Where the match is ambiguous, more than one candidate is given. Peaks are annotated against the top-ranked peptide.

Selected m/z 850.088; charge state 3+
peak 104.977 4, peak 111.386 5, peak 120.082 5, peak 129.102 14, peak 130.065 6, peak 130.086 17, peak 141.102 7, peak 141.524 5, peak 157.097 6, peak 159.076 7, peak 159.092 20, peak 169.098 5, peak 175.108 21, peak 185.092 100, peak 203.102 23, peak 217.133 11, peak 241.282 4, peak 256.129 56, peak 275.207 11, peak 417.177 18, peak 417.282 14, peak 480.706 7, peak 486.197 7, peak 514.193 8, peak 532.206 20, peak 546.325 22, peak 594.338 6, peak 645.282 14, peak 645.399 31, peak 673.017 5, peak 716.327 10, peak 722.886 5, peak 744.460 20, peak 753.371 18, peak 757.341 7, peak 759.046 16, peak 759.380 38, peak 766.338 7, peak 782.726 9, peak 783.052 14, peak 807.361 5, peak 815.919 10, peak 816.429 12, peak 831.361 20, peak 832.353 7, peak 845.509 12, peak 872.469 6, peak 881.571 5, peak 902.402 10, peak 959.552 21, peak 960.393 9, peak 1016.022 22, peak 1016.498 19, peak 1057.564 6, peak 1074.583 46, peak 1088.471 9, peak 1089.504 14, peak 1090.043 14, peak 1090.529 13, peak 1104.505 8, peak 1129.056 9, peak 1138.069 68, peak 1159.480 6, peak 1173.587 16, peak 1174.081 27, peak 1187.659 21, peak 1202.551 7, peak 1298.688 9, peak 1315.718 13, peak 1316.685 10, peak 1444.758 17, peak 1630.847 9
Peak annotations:
| m/z | ion |
|---|---|
| 120.082 | immonium F |
| 129.102 | y1-H2O |
| 130.086 | y1-NH3 |
| 141.102 | internal-AP-CO |
| 159.092 | immonium W |
| 169.098 | internal-AP |
| 175.108 | a2 |
| 185.092 | b2-H2O |
| 203.102 | b2 |
| 256.129 | b3-H2O |
| 275.207 | y2 |
| 417.177 | internal-PFGD |
| 417.282 | y4 |
| 532.206 | internal-PFGDD |
| 546.325 | y5 |
| 594.338 | y11++ |
| 645.399 | y6 |
| 722.886 | y13++ |
| 744.460 | y7 |
| 759.046 | y20+++ |
| 759.380 | y20+++ 13C |
| 782.726 | y21+++ |
| 815.919 | y14++ |
| 845.509 | y8 |
| 872.469 | y15++ |
| 959.552 | y9 |
| 1016.022 | y18++ |
| 1057.564 | y10-NH3 |
| 1074.583 | y10 |
| 1104.505 | b10 |
| 1129.056 | y20-H2O++ |
| 1138.069 | y20++ |
| 1173.587 | y21++ |
| 1174.081 | y21++ 13C |
| 1187.659 | y11 |
| 1298.688 | y12-NH3 |
| 1315.718 | y12 |
| 1444.758 | y13 |
| 1630.847 | y14 |
ID: TTAPFGDDLWEQIDNTVVEAAKK - 99%
Modifications: none
Elemental formula: C113H174N28O39
Monoisotopic mass: 2547.2493 Da
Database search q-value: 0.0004
Source protein: Type 1 encapsulin shell protein (CPZ25_005460, A0A4P9C5Y2)
Position in protein: 7-29
Observed mass: 2547.242 Da
Order taken from the database: P4-F5, G6-D8

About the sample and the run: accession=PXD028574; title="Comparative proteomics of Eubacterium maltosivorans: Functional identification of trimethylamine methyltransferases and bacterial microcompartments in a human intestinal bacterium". Sample origin: Eubacterium maltosivorans. Experimental condition: material: cells; medium: basal medium with 2.5 g/L peptone and 2.5 g/L yeast extract; time: late exponential phase. Proteins were cut into peptides with trypsin. Instrument and fragmentation method: Orbitrap Exploris 480, HCD.